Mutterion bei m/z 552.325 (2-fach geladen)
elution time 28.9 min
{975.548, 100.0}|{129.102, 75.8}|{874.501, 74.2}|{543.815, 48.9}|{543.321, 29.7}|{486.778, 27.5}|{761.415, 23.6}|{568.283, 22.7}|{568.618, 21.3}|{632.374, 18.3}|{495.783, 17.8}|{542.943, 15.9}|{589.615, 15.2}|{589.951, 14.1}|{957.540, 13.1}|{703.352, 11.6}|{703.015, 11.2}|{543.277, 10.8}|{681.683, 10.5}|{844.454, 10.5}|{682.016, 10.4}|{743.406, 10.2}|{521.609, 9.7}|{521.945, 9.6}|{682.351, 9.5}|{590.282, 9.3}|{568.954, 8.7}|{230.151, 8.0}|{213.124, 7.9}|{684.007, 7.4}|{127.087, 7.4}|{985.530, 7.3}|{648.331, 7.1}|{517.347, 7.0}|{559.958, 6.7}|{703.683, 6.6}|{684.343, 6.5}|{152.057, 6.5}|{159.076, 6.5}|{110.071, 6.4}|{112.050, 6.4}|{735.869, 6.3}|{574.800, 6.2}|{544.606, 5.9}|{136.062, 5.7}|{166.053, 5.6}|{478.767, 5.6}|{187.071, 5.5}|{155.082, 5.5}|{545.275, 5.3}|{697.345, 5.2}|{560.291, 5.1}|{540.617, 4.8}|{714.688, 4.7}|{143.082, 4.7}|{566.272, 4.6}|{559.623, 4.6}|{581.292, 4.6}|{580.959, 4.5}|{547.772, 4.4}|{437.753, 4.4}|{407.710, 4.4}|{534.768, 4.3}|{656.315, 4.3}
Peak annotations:
mz,ion
213.124,b2-NH3+
230.151,b2+
437.753,y7++
486.778,b8++
517.347,y4+
543.321,p-H2O++
543.815,p-NH3++
632.374,y5+
743.406,b6+
761.415,y6+
844.454,b7+
874.501,y7+
957.540,y8-H2O+
975.548,y8+
Best hit: KTLEDRTKL
How sure: secure
Modifications: none
Elemental formula: C47H86N14O16
Calculated monoisotopic mass: 1102.6346 Da
Protein match: Vascular endothelial growth factor receptor 2 (KDR, P35968)
Location: 1270-1278

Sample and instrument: organism=Homo sapiens. The sample: extract: HLA-I bound peptides (immunoprecipitation). Digestion protocol: none (no protease). Precursors were fragmented using HCD; instrument: Orbitrap Fusion Lumos.